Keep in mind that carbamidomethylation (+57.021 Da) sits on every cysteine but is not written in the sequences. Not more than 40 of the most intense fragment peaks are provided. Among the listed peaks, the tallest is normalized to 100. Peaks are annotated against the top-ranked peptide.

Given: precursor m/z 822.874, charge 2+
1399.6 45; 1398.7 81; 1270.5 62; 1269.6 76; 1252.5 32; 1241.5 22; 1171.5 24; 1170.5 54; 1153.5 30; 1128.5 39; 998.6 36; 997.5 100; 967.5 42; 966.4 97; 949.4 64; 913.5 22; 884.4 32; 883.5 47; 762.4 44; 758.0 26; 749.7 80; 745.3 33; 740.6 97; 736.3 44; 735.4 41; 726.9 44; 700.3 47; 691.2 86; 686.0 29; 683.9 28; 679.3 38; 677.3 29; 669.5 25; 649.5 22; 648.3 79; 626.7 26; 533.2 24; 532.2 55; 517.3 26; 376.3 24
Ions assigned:
m/z 679.3: y6
m/z 883.5: y8 +GF
m/z 997.5: y9 +N
m/z 1128.5: y10 +M
m/z 1241.5: y11 +L
m/z 517.3: b4
m/z 648.3: b5 +M
m/z 762.4: b6 +N
m/z 966.4: b8 +GF
m/z 1170.5: b10 +GF
m/z 1269.6: b11 +V
m/z 1398.7: b12 +E
m/z 745.3: b6-NH3
m/z 376.3: y3 or a3
m/z 649.5: b5 M+1
m/z 884.4: y8 M+1
m/z 967.5: b8 M+1
m/z 998.6: y9 M+1
m/z 1171.5: b10 M+1
m/z 1270.5: b11 M+1
m/z 1399.6: b12 M+1
Candidate sequences:
- DCKLMNGFGFVEVE (confident)
Modified residues: only the fixed ones
Monoisotopic mass: 1643.7324 Da
Explained intensity: 55%
Bond coverage: 8 of 13
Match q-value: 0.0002
Species: Schizosaccharomyces pombe

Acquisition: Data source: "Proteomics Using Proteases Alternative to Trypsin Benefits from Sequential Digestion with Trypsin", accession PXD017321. Species of origin: Schizosaccharomyces pombe OY26. Fragmentation: CID; instrument: LTQ Orbitrap Elite. Fragment m/z values are accurate only to about 0.5.